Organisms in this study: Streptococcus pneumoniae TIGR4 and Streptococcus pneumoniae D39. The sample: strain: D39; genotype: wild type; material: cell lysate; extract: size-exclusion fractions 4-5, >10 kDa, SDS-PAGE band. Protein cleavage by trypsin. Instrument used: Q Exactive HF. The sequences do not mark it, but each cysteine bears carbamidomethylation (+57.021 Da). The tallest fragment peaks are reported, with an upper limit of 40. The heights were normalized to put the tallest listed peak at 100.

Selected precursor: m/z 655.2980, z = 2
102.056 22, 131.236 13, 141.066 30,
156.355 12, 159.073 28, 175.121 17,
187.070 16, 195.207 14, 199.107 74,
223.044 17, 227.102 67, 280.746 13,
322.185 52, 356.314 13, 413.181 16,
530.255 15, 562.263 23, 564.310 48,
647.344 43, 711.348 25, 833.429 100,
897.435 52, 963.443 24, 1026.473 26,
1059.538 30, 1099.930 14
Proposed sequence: GEPEWM[Oxidation]LEFR (prob. 99%)
Precursor error: +0.4 ppm
Intensity explained: 55%
Organism: Streptococcus pneumoniae
Precursor neutral mass: 1308.581 Da
Order not fixed by the main ion series: G1-E2, L7-E8
Fragment matches: immonium E (102.056), y1 (175.121), b2 (187.070), y2 (322.185), int PEW (413.181), y8^2 (562.263), y4 (564.310), y5-CH4SO (647.344), y5 (711.348), y6-CH4SO (833.429), y6 (897.435), y7 (1026.473)